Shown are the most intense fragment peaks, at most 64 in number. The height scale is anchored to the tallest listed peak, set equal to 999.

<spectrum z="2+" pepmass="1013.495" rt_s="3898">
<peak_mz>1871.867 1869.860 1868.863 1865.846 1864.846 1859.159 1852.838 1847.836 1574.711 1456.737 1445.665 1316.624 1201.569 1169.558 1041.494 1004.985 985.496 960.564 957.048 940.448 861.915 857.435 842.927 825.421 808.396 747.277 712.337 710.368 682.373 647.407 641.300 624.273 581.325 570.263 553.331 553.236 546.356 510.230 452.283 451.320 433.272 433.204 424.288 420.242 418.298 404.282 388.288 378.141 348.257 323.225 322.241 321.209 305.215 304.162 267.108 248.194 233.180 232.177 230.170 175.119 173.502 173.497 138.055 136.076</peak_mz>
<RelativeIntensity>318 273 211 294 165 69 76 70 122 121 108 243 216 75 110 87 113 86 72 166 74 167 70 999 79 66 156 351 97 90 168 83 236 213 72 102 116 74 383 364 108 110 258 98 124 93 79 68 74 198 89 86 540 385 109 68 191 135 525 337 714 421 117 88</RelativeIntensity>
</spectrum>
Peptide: (tmtpro)-FEEFQTDLAAHEER (very high)
Mods: a TMTpro tag on the N-terminus
Monoisotopic mass: 2024.9764 Da
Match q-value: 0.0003
Measured neutral mass: 2024.975 Da
Stretches of unproven order: none
Annotated peaks: y1 = 175.119, int HE = 267.108, y2 = 304.162, whole tag = 305.215, a1 = 424.288, y3 = 433.204, b1 = 452.283, y4-17 = 553.236, a2 = 553.331, y4 = 570.263, b2 = 581.325, y5-17 = 624.273, y5 = 641.300, a3 = 682.373, b3 = 710.368, y6 = 712.337, y7-17 = 808.396, y7 = 825.421, b4 = 857.435, b12(2+) = 861.915, y8 = 940.448, b5 = 985.496, precursor-17(2+) = 1004.985, y9 = 1041.494, y10 = 1169.558, b7 = 1201.569, y11 = 1316.624, y12 = 1445.665, b10 = 1456.737, y13 = 1574.711

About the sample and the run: Sample organism: Rattus norvegicus. Protease: trypsin. Data were collected with HCD fragmentation on Orbitrap Fusion.